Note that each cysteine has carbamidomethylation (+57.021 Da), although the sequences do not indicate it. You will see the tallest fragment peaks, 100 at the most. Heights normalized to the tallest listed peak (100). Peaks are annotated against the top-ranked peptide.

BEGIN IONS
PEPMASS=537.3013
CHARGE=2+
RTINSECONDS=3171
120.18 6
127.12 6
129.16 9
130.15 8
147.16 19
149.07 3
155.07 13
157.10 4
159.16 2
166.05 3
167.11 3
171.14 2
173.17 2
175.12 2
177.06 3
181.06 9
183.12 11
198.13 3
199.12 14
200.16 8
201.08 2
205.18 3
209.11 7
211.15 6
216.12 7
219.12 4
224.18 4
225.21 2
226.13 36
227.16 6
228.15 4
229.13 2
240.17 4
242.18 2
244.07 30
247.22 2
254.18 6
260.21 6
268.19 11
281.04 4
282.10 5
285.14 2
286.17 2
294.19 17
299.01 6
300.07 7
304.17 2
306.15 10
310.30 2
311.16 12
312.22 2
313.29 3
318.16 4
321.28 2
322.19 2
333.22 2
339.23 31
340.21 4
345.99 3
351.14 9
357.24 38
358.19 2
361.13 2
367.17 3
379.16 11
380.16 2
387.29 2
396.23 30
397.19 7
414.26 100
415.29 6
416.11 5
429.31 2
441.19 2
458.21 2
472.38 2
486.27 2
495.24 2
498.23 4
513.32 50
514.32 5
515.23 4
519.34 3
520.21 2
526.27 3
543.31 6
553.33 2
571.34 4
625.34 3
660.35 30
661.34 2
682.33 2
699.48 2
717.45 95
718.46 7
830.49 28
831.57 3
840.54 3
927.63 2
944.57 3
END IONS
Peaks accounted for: 147.16 y1 +K; 260.21 y2 +L; 357.24 y3 +P; 414.26 y4 +G; 513.32 y5 +V; 717.45 y7 +GF; 830.49 y8 +L; 944.57 y9 +N; 244.07 b2 +EN; 129.16 y1-H2O; 242.18 y2-H2O; 226.13 b2-H2O; 543.31 b5-H2O; 216.12 a2; 339.23 y3-H2O or b3-H2O; 396.23 b4-H2O or y4-H2O; 660.35 b6 or y6; 120.18 Imm-F; 358.19 y3 isotope; 415.29 y4 isotope; 514.32 y5 isotope; 718.46 y7 isotope; 831.57 y8 isotope
Interpretation: ENLGFVGPLK
How sure: 99%
Runners-up: none found
Modified residues: none | Calculated monoisotopic mass: 1072.5917 Da | Precursor error: -3.4 ppm | Share of listed intensity explained: 62% | Backbone bonds with an ion: 8 of 9 | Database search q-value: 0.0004 | Protein's organism: Homo sapiens | Neutral mass: 1072.588 Da | Order not shown by the fragments: G4-F5

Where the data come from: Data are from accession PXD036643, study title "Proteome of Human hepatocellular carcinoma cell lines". Species: Homo sapiens. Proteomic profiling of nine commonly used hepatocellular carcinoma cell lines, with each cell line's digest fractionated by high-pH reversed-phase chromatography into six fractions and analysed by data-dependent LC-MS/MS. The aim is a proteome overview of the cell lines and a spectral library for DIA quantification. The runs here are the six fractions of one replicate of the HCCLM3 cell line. Sample details: run type: fraction series; strain: HCCLM3; material: cultured cells; health: hepatocellular carcinoma; medium: DMEM with 10% fetal bovine serum; extract: whole-cell lysate tryptic peptides, high-pH reversed-phase fractionated; fraction: 4. Enzyme used for proteolysis: trypsin. Fragmentation was carried out by HCD, with Q Exactive HF as the instrument. Fragment tolerance: 0.5 m/z.